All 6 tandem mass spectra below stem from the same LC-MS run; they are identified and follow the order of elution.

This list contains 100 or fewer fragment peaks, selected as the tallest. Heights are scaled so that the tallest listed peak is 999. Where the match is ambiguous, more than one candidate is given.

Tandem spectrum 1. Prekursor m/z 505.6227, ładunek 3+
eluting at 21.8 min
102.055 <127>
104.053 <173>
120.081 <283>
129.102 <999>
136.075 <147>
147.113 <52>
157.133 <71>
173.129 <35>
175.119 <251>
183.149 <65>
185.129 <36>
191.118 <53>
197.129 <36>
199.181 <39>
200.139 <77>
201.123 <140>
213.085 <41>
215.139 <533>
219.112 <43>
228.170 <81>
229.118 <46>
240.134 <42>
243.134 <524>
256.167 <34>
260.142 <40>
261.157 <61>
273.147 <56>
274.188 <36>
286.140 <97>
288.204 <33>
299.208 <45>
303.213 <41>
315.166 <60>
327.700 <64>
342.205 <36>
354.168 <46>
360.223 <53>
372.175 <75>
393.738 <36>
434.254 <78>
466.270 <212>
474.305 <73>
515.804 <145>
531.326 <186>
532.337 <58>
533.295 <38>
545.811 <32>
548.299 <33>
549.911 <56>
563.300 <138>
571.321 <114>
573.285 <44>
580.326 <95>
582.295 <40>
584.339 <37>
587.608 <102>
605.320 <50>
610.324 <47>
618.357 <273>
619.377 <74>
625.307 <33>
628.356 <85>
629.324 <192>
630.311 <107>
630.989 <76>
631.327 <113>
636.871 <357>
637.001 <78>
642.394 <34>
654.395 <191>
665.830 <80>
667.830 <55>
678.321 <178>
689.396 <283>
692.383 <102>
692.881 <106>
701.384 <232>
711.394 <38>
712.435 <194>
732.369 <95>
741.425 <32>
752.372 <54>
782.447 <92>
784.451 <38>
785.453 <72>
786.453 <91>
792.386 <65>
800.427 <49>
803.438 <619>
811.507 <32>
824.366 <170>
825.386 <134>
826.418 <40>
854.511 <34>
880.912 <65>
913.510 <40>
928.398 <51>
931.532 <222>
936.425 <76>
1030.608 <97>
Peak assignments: 175.119 is y(1) +R, 274.188 is y(2) +V, 474.305 is y(4) +SI, 531.326 is y(5) +G, 618.357 is y(6) +S, 689.396 is y(7) +A, 803.438 is y(8) +N, 931.532 is y(9) +K, 466.270 is y(9) 2+, 1030.608 is y(10) +V, 515.804 is y(10) 2+, 580.326 is y(11) 2+ +E, 636.871 is y(12) 2+ +L, 701.384 is y(13) 2+ +E, 243.134 is b(2) +IE, 571.321 is y(11)-H2O 2+, 628.356 is y(12)-NH3 2+, 692.383 is y(13)-H2O 2+, 692.881 is y(13)-NH3 2+, 215.139 is a(2), 173.129 is int SI-CO, 201.123 is int SI, 228.170 is int VK, 229.118 is int EV, 342.205 is int LEV, 354.168 is int ELE-H2O, 372.175 is int ELE, 102.055 is immonium E
Candidate peptides:
1) IELEVKNASGSIVR (0.99)
PTMs: none
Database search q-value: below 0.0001
Taxon: Akkermansia muciniphila
Measured neutral mass: 1513.846 Da

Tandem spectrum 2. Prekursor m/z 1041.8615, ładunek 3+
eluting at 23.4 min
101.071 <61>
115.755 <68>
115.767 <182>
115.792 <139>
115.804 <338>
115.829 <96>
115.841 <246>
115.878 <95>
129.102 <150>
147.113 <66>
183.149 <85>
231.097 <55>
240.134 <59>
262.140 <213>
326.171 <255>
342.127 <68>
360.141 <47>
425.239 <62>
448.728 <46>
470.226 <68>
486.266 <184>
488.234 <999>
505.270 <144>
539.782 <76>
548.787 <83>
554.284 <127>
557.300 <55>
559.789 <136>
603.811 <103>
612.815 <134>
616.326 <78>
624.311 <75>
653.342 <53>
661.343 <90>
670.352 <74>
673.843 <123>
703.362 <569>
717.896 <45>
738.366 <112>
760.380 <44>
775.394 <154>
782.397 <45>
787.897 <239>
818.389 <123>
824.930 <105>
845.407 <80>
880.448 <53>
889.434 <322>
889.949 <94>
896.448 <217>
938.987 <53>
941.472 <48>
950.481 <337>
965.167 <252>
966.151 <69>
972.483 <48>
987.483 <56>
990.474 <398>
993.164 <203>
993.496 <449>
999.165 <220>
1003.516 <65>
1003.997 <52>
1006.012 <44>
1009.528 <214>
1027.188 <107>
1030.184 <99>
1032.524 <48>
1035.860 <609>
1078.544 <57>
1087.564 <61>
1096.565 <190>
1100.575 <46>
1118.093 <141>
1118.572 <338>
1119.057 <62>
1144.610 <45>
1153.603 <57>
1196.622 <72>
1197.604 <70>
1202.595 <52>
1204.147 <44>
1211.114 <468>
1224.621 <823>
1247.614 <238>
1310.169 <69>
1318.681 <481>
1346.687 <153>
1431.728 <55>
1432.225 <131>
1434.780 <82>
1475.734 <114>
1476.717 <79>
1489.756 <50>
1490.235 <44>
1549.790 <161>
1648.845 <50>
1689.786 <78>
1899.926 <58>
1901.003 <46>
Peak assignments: 147.113 is y(1) +K, 262.140 is y(2) +D, 488.234 is y(4) +PE, 616.326 is y(5) +K, 703.362 is y(6) +S, 818.389 is y(7) +D, 889.434 is y(8) +A, 990.474 is y(9) +T, 1118.572 is y(10) +K, 559.789 is y(10) 2+, 1247.614 is y(11) +E, 624.311 is y(11) 2+, 1346.687 is y(12) +V, 673.843 is y(12) 2+, 1475.734 is y(13) +E, 738.366 is y(13) 2+, 787.897 is y(14) 2+ +V, 845.407 is y(15) 2+ +D, 950.481 is y(17) 2+ +PI, 965.167 is y(26) 3+, 231.097 is b(2) +TE, 486.266 is b(4) +VR, 670.352 is b(6) +PS, 896.448 is b(8) +PE, 448.728 is b(8) 2+, 1009.528 is b(9) +L, 505.270 is b(9) 2+, 1096.565 is b(10) +S, 548.787 is b(10) 2+, 1224.621 is b(11) +Q, 612.815 is b(11) 2+, 661.343 is b(12) 2+ +P, 1549.790 is b(14) +ID, 775.394 is b(14) 2+, 1648.845 is b(15) +V, 824.930 is b(15) 2+, 938.987 is b(17) 2+ +EV, 1003.516 is b(18) 2+ +E, 1118.093 is b(20) 2+ +KT, 1153.603 is b(21) 2+ +A, 1211.114 is b(22) 2+ +D, 1318.681 is b(24) 2+ +SK, 1431.728 is b(26) 2+ +PE, 129.102 is y(1)-H2O, 470.226 is y(4)-H2O, 941.472 is y(17)-H2O 2+, 1078.544 is b(10)-H2O, 539.782 is b(10)-H2O 2+, 603.811 is b(11)-H2O 2+, 880.448 is b(16)-H2O 2+, 1202.595 is b(22)-NH3 2+, 1310.169 is b(24)-NH3 2+, 1196.622 is a(11), 1035.860 is precursor-H2O 3+, 326.171 is int PID, 342.127 is int PED, 425.239 is int PIDV, 554.284 is int PIDVE, 101.071 is immonium Q, 1432.225 is b(26) 2+ 13C
Candidate peptides:
1) TEVRPSPELSQPIDVEVEKTADSKPEDK (0.99)
PTMs: none
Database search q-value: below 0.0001
Taxon: Akkermansia muciniphila
Measured neutral mass: 3122.563 Da

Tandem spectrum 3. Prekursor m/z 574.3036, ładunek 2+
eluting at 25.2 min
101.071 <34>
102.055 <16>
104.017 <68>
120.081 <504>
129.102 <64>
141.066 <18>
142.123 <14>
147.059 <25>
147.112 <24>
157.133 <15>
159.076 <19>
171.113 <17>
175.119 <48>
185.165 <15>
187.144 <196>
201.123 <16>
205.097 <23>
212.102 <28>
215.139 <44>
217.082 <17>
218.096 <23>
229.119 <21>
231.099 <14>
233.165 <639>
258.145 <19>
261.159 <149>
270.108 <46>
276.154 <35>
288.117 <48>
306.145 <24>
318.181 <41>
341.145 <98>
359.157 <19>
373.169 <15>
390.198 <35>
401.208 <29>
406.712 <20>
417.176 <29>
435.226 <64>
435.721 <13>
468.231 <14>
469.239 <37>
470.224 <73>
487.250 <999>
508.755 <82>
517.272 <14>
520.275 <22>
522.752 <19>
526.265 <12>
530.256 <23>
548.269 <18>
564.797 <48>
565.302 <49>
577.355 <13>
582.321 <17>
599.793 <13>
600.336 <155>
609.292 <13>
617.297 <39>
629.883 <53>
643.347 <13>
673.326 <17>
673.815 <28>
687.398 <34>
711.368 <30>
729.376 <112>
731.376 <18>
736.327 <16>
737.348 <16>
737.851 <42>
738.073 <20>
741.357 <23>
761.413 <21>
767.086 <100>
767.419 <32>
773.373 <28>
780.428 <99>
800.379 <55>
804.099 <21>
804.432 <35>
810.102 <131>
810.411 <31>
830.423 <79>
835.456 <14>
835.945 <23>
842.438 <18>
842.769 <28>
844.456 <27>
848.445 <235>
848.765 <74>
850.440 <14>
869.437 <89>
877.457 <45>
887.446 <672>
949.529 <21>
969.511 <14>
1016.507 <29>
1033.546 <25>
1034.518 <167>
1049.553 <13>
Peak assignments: 147.112 is y(1) +K, 276.154 is y(2) +E, 390.198 is y(3) +N, 487.250 is y(4) +P, 600.336 is y(5) +I, 729.376 is y(6) +E, 830.423 is y(7) +T, 887.446 is y(8) +G, 1034.518 is y(9) +F, 261.159 is b(2) +LF, 318.181 is b(3) +G, 548.269 is b(5) +TE, 129.102 is y(1)-H2O, 258.145 is y(2)-H2O, 373.169 is y(3)-NH3, 469.239 is y(4)-H2O, 470.224 is y(4)-NH3, 582.321 is y(5)-H2O, 711.368 is y(6)-H2O, 406.712 is y(7)-H2O 2+, 869.437 is y(8)-H2O, 435.226 is y(8)-H2O 2+, 1016.507 is y(9)-H2O, 508.755 is y(9)-H2O 2+, 530.256 is b(5)-H2O, 643.347 is b(6)-H2O, 233.165 is a(2), 520.275 is a(5), 565.302 is precursor-H2O 2+, 141.066 is int GT-H2O, 159.076 is int GT, 205.097 is int FG, 212.102 is int PN, 231.099 is int TE, 270.108 is int GTE-H2O, 288.117 is int GTE, 306.145 is int FGT, 341.145 is int PNE, 102.055 is immonium E, 120.081 is immonium F
Candidate peptides:
1) LFGTEIPNEK (0.99)
PTMs: none
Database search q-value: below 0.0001
Taxon: Akkermansia muciniphila
Measured neutral mass: 1146.593 Da

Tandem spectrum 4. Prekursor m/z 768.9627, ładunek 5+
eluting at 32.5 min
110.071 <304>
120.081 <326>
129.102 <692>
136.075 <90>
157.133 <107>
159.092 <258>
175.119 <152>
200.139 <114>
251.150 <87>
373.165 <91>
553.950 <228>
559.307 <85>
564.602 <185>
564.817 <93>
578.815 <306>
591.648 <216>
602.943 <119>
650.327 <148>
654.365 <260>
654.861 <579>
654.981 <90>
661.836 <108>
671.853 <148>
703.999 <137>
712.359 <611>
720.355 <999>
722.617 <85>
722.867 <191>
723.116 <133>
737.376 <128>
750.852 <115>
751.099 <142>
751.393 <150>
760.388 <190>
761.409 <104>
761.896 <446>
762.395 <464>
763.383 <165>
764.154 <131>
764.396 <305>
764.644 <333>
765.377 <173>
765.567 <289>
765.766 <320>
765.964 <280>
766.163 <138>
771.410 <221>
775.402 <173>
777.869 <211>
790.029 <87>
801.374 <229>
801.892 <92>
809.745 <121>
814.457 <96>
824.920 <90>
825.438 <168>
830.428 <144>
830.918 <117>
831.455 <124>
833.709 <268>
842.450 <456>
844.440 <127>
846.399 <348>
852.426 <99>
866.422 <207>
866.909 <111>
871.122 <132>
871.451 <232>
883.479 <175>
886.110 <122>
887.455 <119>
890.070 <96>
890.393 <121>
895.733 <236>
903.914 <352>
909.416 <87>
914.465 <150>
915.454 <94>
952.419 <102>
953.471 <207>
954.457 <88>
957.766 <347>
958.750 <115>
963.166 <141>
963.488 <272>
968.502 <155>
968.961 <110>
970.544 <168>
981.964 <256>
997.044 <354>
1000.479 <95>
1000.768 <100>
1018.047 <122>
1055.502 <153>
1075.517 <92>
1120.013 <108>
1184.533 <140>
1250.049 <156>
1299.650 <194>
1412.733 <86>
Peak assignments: 175.119 is y(1) +R, 720.355 is y(12) 2+, 777.869 is y(13) 2+ +D, 846.399 is y(14) 2+ +H, 564.602 is y(14) 3+, 903.914 is y(15) 2+ +D, 602.943 is y(15) 3+, 981.964 is y(17) 2+ +GV, 654.981 is y(17) 3+, 1055.502 is y(18) 2+ +F, 703.999 is y(18) 3+, 1120.013 is y(19) 2+ +E, 1184.533 is y(20) 2+ +E, 790.029 is y(20) 3+, 1250.049 is y(21) 2+ +M, 895.733 is y(22) 3+ +W, 957.766 is y(23) 3+ +W, 771.410 is b(8), 842.450 is b(9) +A, 970.544 is b(10) +K, 578.815 is b(11) 2+ +W, 671.853 is b(12) 2+ +W, 737.376 is b(13) 2+ +M, 801.892 is b(14) 2+ +E, 866.422 is b(15) 2+ +E, 1075.517 is b(19) 2+, 801.374 is b(21) 3+ +HD, 814.457 is a(9), 765.567 is precursor-NH3 5+, 200.139 is int AK, 373.165 is int WW, 110.071 is immonium H, 120.081 is immonium F, 136.075 is immonium Y, 159.092 is immonium W, 765.766 is precursor-NH3 5+ 13C, 765.964 is precursor-NH3 5+ 13C2, 766.163 is precursor-NH3 5+ 13C3
Candidate peptides:
1) IRSAAGSQAKWWMEEFGVDHDPSRVYGENNTFR (0.90)
PTMs: none
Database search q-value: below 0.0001
Taxon: Akkermansia muciniphila
Measured neutral mass: 3839.777 Da

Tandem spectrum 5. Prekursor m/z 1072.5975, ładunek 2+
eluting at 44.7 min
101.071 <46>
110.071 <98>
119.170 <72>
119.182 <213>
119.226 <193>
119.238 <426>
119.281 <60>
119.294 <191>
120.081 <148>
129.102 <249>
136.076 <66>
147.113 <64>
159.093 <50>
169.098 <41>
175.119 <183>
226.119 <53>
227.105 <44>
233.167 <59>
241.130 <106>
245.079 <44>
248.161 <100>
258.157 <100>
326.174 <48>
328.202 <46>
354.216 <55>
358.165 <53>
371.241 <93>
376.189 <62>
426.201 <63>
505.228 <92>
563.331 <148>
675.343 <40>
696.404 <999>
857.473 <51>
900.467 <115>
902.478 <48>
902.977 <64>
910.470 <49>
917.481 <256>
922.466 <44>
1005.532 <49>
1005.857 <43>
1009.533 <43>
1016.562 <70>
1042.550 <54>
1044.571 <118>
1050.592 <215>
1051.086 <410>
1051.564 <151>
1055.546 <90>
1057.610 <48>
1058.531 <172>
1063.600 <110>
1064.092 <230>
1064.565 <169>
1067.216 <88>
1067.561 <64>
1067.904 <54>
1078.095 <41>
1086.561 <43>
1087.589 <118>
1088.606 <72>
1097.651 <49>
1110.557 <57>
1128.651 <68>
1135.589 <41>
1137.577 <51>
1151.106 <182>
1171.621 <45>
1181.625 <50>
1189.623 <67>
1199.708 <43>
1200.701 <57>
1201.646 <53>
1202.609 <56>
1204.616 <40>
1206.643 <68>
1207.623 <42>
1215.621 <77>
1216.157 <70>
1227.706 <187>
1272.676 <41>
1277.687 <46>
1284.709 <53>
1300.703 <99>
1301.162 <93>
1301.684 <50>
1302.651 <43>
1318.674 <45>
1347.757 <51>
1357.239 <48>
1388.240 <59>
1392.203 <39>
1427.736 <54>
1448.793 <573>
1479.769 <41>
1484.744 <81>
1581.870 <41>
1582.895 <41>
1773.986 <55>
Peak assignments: 175.119 is y(1) +R, 563.331 is y(5), 917.481 is y(8) +PQE, 1016.562 is y(9) +V, 1087.589 is y(10) +A, 1347.757 is y(12) +FI, 1448.793 is y(13) +T, 1773.986 is y(16) +PLD, 258.157 is b(2) +TR, 371.241 is b(3) +L, 696.404 is b(6) +PLD, 1057.610 is b(9) +TFI, 1128.651 is b(10) +A, 1227.706 is b(11) +V, 1581.870 is b(14) +PQE, 328.202 is y(3)-NH3, 675.343 is y(6)-NH3, 900.467 is y(8)-NH3, 241.130 is b(2)-NH3, 354.216 is b(3)-NH3, 1063.600 is precursor-H2O 2+, 1064.092 is precursor-NH3 2+, 326.174 is int PLD, 426.201 is int PQEA, 101.071 is immonium Q, 120.081 is immonium F
Candidate peptides:
1) TRLPLDTFIAVPQEAFGLR (0.99)
PTMs: none
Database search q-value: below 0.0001
Taxon: Akkermansia muciniphila
Measured neutral mass: 2143.180 Da

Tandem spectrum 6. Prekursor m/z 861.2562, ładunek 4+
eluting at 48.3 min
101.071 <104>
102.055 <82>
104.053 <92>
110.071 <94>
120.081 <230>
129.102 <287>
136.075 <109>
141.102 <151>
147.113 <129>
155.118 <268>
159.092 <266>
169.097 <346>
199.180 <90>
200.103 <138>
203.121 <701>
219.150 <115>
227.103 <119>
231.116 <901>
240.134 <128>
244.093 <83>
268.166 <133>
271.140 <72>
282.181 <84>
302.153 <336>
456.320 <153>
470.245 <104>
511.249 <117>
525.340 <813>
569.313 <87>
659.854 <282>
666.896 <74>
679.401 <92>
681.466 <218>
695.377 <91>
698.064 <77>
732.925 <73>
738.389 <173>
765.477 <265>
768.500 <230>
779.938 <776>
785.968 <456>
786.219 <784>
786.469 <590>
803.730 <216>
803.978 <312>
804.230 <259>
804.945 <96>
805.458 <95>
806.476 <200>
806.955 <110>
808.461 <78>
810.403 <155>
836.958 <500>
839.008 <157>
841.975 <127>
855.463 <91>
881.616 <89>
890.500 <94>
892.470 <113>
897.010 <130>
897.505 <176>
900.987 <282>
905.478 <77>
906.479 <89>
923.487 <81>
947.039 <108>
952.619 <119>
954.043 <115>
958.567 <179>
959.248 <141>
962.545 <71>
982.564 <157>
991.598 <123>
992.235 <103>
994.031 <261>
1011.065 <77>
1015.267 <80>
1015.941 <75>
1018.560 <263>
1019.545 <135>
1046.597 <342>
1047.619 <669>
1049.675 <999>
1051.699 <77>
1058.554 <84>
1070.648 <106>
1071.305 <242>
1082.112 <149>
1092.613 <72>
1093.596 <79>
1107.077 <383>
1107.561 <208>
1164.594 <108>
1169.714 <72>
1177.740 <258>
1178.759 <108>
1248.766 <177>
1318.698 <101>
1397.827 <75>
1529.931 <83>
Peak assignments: 147.113 is y(1) +K, 456.320 is y(4) +PLV, 681.466 is y(6) +PK, 768.500 is y(7) +S, 952.619 is y(9) +AL, 1049.675 is y(10) +P, 525.340 is y(10) 2+, 1177.740 is y(12) +GA, 1248.766 is y(13) +A, 1529.931 is y(16) +PAI, 765.477 is y(16) 2+, 839.008 is y(17) 2+ +F, 958.567 is y(28) 3+, 991.598 is y(29) 3+ +V, 1015.267 is y(30) 3+ +A, 1047.619 is y(31) 3+ +P, 785.968 is y(31) 4+, 1071.305 is y(32) 3+ +A, 803.730 is y(32) 4+, 231.116 is b(2) +VM, 302.153 is b(3) +A, 470.245 is b(5) +PA, 569.313 is b(6) +V, 129.102 is y(1)-H2O, 203.121 is a(2), 200.103 is int AGA, 240.134 is int APA, 268.166 is int PAV, 282.181 is int PAI, 511.249 is int PAVNE, 102.055 is immonium E, 104.053 is immonium M, 120.081 is immonium F, 786.219 is y(31) 4+ 13C, 786.469 is y(31) 4+ 13C2, 803.978 is y(32) 4+ 13C, 804.230 is y(32) 4+ 13C2
Candidate peptides:
1) VMAPAVNELADIVSKKVFPAIAGAPALSPKPLVK (0.90)
PTMs: none
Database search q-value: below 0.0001
Taxon: Akkermansia muciniphila
Measured neutral mass: 3440.996 Da

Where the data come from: The analysed material came from Akkermansia muciniphila ATCC BAA-835. The sample: strain: MucT (ATCC BAA-835); material: cells; medium: basal medium; treatment: vehicle control; time: 21 h. Proteolytic enzyme: trypsin. Instrument: Orbitrap Exploris 480; fragmentation: HCD.